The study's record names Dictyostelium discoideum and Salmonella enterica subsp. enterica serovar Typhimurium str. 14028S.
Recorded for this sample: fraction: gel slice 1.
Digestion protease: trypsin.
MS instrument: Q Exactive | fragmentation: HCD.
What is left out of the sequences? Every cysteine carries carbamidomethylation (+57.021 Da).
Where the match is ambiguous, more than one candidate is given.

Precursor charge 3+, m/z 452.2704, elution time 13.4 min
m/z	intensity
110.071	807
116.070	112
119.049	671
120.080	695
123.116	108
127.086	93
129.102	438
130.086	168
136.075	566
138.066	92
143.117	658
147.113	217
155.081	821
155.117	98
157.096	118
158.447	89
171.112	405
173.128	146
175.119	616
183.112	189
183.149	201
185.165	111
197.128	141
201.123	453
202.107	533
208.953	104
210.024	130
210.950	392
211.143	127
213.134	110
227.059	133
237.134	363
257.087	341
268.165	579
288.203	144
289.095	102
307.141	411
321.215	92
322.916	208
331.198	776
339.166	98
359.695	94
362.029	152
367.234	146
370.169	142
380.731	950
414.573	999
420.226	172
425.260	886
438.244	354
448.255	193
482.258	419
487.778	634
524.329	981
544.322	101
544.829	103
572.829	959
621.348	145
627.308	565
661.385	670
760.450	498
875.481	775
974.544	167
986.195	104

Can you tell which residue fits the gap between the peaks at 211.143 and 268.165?
The distance between the peaks is 57.022, which fits the residue mass of glycine (G), 57.021.

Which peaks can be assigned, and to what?
- y1 +R, 175.12
- y2 +L, 288.20
- y3 +H, 425.26
- y3^2, 213.13
- y4 +V, 524.33
- y5 +H, 661.39
- y5^2, 331.20
- y6 +V, 760.45
- y6^2, 380.73
- y7 +D, 875.48
- y7^2, 438.24
- y8 +V, 974.54
- y8^2, 487.78
- y9^2 +L, 544.32
- y10^2 +G, 572.83
- y11^3 +P, 414.57
- b2 +LP, 211.14
- b3 +G, 268.17
- a2, 183.15
- int(PG-CO), 127.09
- int(GL-CO), 143.12
- int(PG), 155.08
- int(GL), 171.11
- int(VH), 237.13
- int(PGLV), 367.23
- int(PGLVD), 482.26
- H immonium, 110.07
- y9^2 M+1, 544.83

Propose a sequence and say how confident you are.
LPGLVDVHVHLR
Estimated probability: 99%